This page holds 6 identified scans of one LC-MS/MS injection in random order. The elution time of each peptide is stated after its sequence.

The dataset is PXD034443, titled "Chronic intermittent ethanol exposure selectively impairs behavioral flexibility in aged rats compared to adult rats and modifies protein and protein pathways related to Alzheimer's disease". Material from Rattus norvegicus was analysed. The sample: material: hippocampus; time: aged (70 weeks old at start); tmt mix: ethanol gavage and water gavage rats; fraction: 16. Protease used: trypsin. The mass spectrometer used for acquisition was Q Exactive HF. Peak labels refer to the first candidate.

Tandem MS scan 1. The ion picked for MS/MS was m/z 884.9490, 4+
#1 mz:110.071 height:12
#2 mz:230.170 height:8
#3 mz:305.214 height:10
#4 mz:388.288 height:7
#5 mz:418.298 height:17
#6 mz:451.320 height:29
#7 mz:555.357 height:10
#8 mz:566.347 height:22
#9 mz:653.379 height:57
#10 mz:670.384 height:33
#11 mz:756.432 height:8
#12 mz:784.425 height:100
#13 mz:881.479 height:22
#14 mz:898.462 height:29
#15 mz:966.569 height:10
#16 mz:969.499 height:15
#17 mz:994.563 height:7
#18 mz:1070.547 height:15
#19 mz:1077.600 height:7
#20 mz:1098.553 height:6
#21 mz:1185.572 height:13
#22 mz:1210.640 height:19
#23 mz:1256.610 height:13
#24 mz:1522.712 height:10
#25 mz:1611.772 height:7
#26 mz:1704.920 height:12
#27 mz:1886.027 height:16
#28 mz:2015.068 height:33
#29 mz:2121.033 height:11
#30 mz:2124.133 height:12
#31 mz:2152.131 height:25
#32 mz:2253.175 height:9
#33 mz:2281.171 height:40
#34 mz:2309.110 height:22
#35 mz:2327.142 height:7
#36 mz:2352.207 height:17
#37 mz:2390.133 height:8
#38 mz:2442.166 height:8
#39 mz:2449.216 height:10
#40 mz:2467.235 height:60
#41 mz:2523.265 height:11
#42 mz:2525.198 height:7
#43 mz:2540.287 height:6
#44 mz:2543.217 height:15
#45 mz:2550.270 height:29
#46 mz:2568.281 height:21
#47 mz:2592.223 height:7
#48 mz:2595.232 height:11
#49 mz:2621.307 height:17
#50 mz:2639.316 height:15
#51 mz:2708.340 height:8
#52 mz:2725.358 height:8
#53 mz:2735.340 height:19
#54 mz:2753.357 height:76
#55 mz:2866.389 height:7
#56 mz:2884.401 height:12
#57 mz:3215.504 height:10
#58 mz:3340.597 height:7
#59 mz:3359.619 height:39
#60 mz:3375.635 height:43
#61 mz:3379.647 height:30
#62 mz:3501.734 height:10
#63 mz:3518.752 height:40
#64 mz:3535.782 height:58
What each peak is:
m/z 451.320: y1 +K(tmtpro)
m/z 566.347: y2 +D
m/z 653.379: y3 +S
m/z 898.462: y5 +NM
m/z 969.499: y6 +A
m/z 1070.547: y7 +T
m/z 1185.572: y8 +D
m/z 1256.610: y9 +A
m/z 1522.712: y11 +HE
m/z 2327.142: y15
m/z 2442.166: y16 +D
m/z 2543.217: y17 +T
m/z 418.298: b1 +(tmtpro)-L
m/z 555.357: b2 +H
m/z 670.384: b3 +D
m/z 784.425: b4 +N
m/z 881.479: b5 +P
m/z 994.563: b6 +L
m/z 1210.640: b8 +TD
m/z 1886.027: b11 +ENK(tmtpro)
m/z 2015.068: b12 +E
m/z 2152.131: b13 +H
m/z 2281.171: b14 +E
m/z 2352.207: b15 +A
m/z 2467.235: b16 +D
m/z 2568.281: b17 +T
m/z 2639.316: b18 +A
m/z 2753.357: b19 +N
m/z 2884.401: b20 +M
m/z 2525.198: y17-H2O
m/z 1077.600: b7-H2O
m/z 2449.216: b16-H2O
m/z 2550.270: b17-H2O
m/z 2621.307: b18-H2O
m/z 2735.340: b19-H2O
m/z 2866.389: b20-H2O
m/z 756.432: a4
m/z 966.569: a6
m/z 2124.133: a13
m/z 2253.175: a14
m/z 2540.287: a17
m/z 2725.358: a19
m/z 110.071: imm(H)
m/z 305.214: tag ion
Call: (tmtpro)-LHDNPLTDENK(tmtpro)EHEADTANMSDK(tmtpro) (almost certain, 99%)
tR = 43.8 min

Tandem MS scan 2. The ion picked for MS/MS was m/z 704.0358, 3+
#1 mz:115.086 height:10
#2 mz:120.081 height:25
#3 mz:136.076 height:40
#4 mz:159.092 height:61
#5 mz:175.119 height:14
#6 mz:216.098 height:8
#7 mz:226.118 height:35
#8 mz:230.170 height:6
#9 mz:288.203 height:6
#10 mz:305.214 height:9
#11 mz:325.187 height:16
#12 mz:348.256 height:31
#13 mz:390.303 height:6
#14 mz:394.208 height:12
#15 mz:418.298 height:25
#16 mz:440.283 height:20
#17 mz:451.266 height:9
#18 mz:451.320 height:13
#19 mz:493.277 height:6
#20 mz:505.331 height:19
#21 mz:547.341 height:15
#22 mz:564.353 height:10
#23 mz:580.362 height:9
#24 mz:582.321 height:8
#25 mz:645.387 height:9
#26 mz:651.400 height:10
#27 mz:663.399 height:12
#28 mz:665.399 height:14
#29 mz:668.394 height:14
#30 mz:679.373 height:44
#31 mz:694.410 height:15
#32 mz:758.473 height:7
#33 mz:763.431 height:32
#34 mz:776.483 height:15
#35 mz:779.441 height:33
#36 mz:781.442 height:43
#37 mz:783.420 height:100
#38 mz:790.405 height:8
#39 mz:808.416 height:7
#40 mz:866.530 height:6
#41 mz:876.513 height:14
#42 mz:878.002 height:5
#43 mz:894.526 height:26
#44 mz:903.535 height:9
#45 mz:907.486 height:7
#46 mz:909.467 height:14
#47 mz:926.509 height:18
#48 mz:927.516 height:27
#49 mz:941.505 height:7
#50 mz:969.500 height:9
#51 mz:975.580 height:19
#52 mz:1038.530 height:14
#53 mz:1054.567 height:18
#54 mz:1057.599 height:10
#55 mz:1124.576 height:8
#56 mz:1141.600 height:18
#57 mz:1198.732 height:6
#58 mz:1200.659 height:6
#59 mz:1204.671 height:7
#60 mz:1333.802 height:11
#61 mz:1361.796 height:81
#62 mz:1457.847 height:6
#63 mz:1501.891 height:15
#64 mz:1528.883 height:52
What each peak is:
m/z 175.119: y1 +R
m/z 288.203: y2 +L
m/z 451.266: y3 +Y
m/z 564.353: y4 +L
m/z 665.399: y5 +T
m/z 779.441: y6 +N
m/z 926.509: y7 +F
m/z 1054.567: y8 +Q
m/z 1141.600: y9 +S
m/z 418.298: b1 +(tmtpro)-L
m/z 505.331: b2 +S
m/z 668.394: b3 +Y
m/z 783.420: b4 +D
m/z 969.500: b5 +W
m/z 1124.576: y9-NH3
m/z 1038.530: b6-H2O
m/z 390.303: a1
m/z 941.505: a5
m/z 120.081: imm(F)
m/z 136.076: imm(Y)
m/z 159.092: imm(W)
m/z 305.214: tag ion
Call: (tmtpro)-LSYDWSQFNTLYLR (almost certain, 99%)
tR = 94.2 min

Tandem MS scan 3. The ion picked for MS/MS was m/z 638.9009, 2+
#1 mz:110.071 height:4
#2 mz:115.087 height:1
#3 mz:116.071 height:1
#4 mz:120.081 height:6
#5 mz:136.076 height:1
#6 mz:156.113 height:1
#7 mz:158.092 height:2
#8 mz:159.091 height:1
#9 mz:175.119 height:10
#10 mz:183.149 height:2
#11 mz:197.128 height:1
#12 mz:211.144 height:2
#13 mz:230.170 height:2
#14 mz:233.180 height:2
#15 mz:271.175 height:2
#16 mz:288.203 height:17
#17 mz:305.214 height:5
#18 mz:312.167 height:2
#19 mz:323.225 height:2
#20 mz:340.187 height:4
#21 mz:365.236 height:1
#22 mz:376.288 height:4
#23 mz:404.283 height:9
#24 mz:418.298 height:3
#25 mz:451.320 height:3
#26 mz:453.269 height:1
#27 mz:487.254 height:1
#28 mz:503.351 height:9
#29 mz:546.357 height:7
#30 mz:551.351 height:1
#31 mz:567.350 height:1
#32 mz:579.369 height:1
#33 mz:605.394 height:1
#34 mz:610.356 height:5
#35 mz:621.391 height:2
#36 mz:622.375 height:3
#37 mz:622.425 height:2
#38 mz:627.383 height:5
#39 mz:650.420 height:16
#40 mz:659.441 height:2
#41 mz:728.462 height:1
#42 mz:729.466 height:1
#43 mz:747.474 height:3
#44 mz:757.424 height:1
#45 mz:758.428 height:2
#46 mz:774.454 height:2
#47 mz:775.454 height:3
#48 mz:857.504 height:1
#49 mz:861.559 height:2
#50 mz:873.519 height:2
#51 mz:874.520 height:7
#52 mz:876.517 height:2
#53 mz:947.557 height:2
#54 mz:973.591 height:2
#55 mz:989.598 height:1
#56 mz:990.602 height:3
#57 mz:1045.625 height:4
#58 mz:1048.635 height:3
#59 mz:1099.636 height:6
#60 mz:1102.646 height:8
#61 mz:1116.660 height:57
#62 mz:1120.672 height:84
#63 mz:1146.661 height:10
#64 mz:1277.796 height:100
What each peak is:
m/z 175.119: y1 +R
m/z 288.203: y2 +L
m/z 627.383: y5 +PLE
m/z 774.454: y6 +F
m/z 873.519: y7 +V
m/z 404.283: b1 +(tmtpro)-V
m/z 503.351: b2 +V
m/z 650.420: b3 +F
m/z 747.474: b4 +P
m/z 989.598: b6 +LE
m/z 158.092: y1-NH3
m/z 271.175: y2-NH3
m/z 610.356: y5-NH3
m/z 757.424: y6-NH3
m/z 729.466: b4-H2O
m/z 376.288: a1
m/z 622.425: a3
m/z 340.187: int. PLE
m/z 453.269: int. PLEL
m/z 487.254: int. FPLE
m/z 120.081: imm(F)
m/z 305.214: tag ion
Call: (tmtpro)-VVFPLELR (almost certain, 99%)
tR = 85.8 min

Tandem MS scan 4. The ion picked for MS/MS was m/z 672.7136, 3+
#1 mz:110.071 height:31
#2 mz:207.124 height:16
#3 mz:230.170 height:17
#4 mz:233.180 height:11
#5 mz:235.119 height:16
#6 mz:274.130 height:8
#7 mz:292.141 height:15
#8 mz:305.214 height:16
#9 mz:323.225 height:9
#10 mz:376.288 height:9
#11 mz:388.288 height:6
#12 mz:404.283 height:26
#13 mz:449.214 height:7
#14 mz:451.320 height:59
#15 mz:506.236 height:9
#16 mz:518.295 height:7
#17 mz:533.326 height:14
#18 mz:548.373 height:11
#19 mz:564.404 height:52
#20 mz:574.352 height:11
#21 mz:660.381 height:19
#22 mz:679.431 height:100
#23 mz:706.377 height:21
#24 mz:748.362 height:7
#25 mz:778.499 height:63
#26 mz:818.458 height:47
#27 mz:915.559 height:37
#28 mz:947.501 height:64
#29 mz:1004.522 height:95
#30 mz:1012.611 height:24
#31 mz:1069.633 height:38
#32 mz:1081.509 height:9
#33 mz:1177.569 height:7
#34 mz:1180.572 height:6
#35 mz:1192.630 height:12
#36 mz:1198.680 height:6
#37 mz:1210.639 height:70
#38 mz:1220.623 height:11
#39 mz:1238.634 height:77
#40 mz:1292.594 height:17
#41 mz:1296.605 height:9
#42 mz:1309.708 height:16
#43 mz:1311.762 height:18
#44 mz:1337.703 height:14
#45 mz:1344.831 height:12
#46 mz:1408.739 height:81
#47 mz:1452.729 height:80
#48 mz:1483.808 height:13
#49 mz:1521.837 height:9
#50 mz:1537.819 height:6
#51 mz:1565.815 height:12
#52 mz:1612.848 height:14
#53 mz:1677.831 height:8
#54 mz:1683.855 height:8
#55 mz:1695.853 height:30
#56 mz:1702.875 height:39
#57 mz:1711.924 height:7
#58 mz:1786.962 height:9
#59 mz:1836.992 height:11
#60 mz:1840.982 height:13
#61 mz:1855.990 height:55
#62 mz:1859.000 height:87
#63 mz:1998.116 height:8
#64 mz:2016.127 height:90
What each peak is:
m/z 451.320: y1 +K(tmtpro)
m/z 564.404: y2 +I
m/z 679.431: y3 +D
m/z 778.499: y4 +V
m/z 915.559: y5 +H
m/z 1012.611: y6 +P
m/z 1069.633: y7 +G
m/z 1198.680: y8 +E
m/z 1311.762: y9 +L
m/z 1483.808: y11 +GD
m/z 1612.848: y12 +E
m/z 404.283: b1 +(tmtpro)-V
m/z 533.326: b2 +E
m/z 818.458: b5 +GDL
m/z 947.501: b6 +E
m/z 1004.522: b7 +G
m/z 1238.634: b9 +PH
m/z 1337.703: b10 +V
m/z 1452.729: b11 +D
m/z 1565.815: b12 +I
m/z 1220.623: b9-H2O
m/z 376.288: a1
m/z 1210.639: a9
m/z 1309.708: a10
m/z 1537.819: a12
m/z 2016.127: parent
m/z 207.124: int. PH-CO
m/z 235.119: int. PH
m/z 292.141: int. GPH
m/z 449.214: int. PHVD
m/z 110.071: imm(H)
m/z 305.214: tag ion
Call: (tmtpro)-VEGDLEGPHVDIK(tmtpro) (almost certain, 99%)
tR = 58.2 min

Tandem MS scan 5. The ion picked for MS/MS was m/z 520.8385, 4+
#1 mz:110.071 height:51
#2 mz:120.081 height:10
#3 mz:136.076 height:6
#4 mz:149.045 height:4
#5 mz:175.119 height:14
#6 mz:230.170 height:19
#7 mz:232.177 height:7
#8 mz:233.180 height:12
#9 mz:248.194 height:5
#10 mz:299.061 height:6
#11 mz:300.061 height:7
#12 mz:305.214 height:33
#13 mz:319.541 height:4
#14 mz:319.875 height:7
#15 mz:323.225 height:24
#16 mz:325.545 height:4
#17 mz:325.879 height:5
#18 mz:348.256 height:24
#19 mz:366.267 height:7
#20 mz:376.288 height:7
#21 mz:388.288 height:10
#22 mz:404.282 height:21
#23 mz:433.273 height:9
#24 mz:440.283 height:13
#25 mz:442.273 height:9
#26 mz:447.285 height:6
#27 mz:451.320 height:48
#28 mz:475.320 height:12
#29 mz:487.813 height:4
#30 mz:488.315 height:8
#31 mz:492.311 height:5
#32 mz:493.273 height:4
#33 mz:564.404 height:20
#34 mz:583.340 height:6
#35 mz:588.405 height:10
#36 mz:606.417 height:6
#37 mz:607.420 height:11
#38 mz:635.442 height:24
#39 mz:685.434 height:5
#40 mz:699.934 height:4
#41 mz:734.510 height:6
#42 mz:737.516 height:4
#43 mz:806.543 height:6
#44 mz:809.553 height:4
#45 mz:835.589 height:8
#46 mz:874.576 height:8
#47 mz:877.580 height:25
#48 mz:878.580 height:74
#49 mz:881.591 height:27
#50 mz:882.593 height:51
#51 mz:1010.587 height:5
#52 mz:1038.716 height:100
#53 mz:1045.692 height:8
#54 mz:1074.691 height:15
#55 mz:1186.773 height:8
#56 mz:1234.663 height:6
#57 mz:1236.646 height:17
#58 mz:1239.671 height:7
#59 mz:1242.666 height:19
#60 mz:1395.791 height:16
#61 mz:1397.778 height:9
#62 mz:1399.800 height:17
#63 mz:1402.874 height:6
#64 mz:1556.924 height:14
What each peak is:
m/z 451.320: y1 +K(tmtpro)
m/z 564.404: y2 +L
m/z 447.285: y5^2 +VTE
m/z 737.516: b1 +(tmtpro)-K(tmtpro)
m/z 874.576: b2 +H
m/z 488.315: b3^2 +T
m/z 325.879: b3^3
m/z 1074.691: b4 +V
m/z 110.071: imm(H)
m/z 305.214: tag ion
Call: (tmtpro)-K(tmtpro)HTVLVTELK(tmtpro) (almost certain, 99%)
tR = 47.0 min

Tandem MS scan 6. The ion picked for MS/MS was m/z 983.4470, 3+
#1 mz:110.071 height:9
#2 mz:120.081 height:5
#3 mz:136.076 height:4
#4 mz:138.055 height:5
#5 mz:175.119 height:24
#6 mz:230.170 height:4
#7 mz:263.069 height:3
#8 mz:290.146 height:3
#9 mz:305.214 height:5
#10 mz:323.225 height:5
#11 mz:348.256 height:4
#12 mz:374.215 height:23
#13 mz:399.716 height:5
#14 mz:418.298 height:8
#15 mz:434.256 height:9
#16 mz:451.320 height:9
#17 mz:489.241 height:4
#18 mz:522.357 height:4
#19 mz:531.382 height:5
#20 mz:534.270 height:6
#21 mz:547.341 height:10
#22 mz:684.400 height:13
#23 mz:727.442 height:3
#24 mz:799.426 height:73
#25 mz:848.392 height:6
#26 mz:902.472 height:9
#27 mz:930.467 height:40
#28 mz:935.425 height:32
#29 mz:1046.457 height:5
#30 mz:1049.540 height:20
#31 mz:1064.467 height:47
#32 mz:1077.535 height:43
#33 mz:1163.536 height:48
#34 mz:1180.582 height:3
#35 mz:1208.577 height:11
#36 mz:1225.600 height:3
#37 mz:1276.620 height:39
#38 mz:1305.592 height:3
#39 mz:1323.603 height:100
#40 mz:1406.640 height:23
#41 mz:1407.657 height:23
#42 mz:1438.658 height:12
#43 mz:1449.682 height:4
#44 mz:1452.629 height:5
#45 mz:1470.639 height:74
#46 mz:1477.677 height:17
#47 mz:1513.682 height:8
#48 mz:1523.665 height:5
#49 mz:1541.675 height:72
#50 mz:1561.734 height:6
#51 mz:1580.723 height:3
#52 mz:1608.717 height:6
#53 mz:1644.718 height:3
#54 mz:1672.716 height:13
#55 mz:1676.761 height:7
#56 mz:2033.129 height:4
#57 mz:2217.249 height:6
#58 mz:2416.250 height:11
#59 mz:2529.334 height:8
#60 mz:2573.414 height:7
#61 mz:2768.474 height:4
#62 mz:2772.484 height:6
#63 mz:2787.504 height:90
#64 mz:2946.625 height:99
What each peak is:
m/z 175.119: y1 +R
m/z 290.146: y2 +D
m/z 534.270: y4 +MI
m/z 848.392: y7 +QGE
m/z 935.425: y8 +S
m/z 1064.467: y9 +E
m/z 1163.536: y10 +V
m/z 1276.620: y11 +L
m/z 1407.657: y12 +M
m/z 434.256: b1 +(tmtpro)-E
m/z 547.341: b2 +L
m/z 684.400: b3 +H
m/z 799.426: b4 +D
m/z 930.467: b5 +M
m/z 1077.535: b6 +F
m/z 1208.577: b7 +M
m/z 1323.603: b8 +D
m/z 1470.639: b9 +M(ox)
m/z 1541.675: b10 +A
m/z 1672.716: b11 +M
m/z 1046.457: y9-H2O
m/z 1561.734: y14-CH4SO
m/z 1608.717: y14-NH3
m/z 1676.761: y15-CH4SO
m/z 1305.592: b8-H2O
m/z 1406.640: b9-CH4SO
m/z 1452.629: b9-H2O
m/z 1477.677: b10-CH4SO
m/z 1523.665: b10-H2O
m/z 902.472: a5
m/z 1049.540: a6
m/z 1180.582: a7
m/z 1513.682: a10
m/z 1644.718: a11
m/z 263.069: int. DM(ox)
m/z 110.071: imm(H)
m/z 120.081: imm(F)
m/z 305.214: tag ion
Call: (tmtpro)-ELHDMFMDM(ox)AMLVESQGEMIDR (almost certain, 99%)
tR = 88.2 min